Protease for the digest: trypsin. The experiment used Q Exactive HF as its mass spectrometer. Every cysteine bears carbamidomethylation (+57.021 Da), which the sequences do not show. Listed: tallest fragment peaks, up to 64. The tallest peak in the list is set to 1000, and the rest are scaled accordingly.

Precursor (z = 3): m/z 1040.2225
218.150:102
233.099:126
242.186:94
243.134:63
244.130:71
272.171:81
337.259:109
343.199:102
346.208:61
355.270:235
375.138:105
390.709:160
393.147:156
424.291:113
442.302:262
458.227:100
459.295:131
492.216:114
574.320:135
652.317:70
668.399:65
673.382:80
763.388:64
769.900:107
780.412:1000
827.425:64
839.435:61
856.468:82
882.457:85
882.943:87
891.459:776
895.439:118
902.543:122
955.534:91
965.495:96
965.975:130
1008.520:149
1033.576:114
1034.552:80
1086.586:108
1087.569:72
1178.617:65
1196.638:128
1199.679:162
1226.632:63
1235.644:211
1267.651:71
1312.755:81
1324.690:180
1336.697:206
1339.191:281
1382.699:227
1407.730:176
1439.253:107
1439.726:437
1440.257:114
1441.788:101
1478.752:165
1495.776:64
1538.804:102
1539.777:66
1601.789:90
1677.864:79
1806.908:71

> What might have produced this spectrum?
KLISPESTVMLLEAQAATGGIIDPHRNEK - 99%

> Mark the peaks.
y6: 780.412
y25++: 1339.191
b4: 442.302
b3: 355.270
y26++: 1382.699
y11: 1235.644
y12: 1336.697
y13: 1407.730
b11: 1199.679
y6++: 390.709
y8: 1008.520
y7: 895.439
b4-H2O: 424.291
b3-H2O: 337.259
b10: 1086.586
y27++: 1439.253
b13: 1441.788
b2: 242.186
b9: 955.534
b8: 856.468
b12: 1312.755
parent-NH3+++: 1034.552
y16: 1677.864
int(AAT): 244.130
y17: 1806.908
b6: 668.399
y10: 1178.617
y6-NH3: 763.388
y28++: 1495.776
int(LE): 243.134
y16++: 839.435